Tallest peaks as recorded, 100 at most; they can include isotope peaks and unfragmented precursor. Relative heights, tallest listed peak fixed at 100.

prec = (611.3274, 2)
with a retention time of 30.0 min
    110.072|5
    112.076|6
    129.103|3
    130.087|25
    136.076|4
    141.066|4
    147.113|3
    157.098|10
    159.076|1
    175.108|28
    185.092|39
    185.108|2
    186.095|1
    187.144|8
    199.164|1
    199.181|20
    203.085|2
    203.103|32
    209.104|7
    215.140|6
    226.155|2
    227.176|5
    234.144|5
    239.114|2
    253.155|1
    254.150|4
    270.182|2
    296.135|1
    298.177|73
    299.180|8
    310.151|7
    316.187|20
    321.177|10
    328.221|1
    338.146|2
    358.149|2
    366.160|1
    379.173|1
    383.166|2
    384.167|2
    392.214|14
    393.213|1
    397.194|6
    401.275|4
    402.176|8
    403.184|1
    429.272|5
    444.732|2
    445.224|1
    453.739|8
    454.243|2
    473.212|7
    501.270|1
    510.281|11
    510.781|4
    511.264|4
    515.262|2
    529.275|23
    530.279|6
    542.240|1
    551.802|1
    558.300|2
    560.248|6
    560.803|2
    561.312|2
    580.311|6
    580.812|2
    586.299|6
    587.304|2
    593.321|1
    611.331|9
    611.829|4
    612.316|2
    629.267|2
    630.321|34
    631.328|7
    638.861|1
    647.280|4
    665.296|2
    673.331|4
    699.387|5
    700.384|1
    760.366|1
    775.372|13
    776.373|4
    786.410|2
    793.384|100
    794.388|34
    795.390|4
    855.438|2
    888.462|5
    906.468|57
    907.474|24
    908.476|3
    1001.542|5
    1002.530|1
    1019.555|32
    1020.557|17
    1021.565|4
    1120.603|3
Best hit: TTLIYTHASSK [99%]
Modifications: none | Molecular formula: C54H88N14O18 | Calculated monoisotopic mass: 1220.6401 Da | Error: +0.1 ppm | Bond coverage: 10 of 10 | Source protein: Lipase member H (LIPH, Q8WWY8) | Protein's organism: Homo sapiens | Measured neutral mass: 1220.640 Da
Annotated peaks: 147.11 is y1 +K, 234.14 is y2 +S, 321.18 is y3 +S, 392.21 is y4 +A, 529.28 is y5 +H, 630.32 is y6 +T, 793.38 is y7 +Y, 397.19 is y7++, 906.47 is y8 +I, 453.74 is y8++, 1019.56 is y9 +L, 510.28 is y9++, 1120.60 is y10 +T, 560.80 is y10++, 203.10 is b2 +TT, 316.19 is b3 +L, 429.27 is b4 +I, 129.10 is y1-H2O, 130.09 is y1-NH3, 511.26 is y5-H2O, 775.37 is y7-H2O, 888.46 is y8-H2O, 444.73 is y8-H2O++, 445.22 is y8-NH3++, 1001.54 is y9-H2O, 1002.53 is y9-NH3, 501.27 is y9-H2O++, 551.80 is y10-H2O++, 185.09 is b2-H2O, 298.18 is b3-H2O, 175.11 is a2, 401.28 is a4, 611.33 is parent++, 141.07 is internal AS-H2O, 159.08 is internal AS, 187.14 is internal TL-CO, 199.18 is internal LI-CO, 209.10 is internal HA, 215.14 is internal TL, 227.18 is internal LI, 239.11 is internal TH, 296.14 is internal HAS, 310.15 is internal THA, 328.22 is internal TLI, 383.17 is internal HASS, 384.17 is internal YTH-H2O, 402.18 is internal YTH, 473.21 is internal YTHA, 515.26 is internal IYTH, 110.07 is imm. H, 136.08 is imm. Y, 186.10 is b2-H2O 13C, 299.18 is b3-H2O 13C, 454.24 is y8++ 13C, 510.78 is y9++ 13C, 530.28 is y5 13C, 611.83 is parent++ 13C, 631.33 is y6 13C, 776.37 is y7-H2O 13C, 794.39 is y7 13C, 795.39 is y7 13C2, 907.47 is y8 13C, 908.48 is y8 13C2, 1020.56 is y9 13C, 1021.57 is y9 13C2

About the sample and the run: In terms of species, the sample is from Homo sapiens. Fragmentation mode: HCD.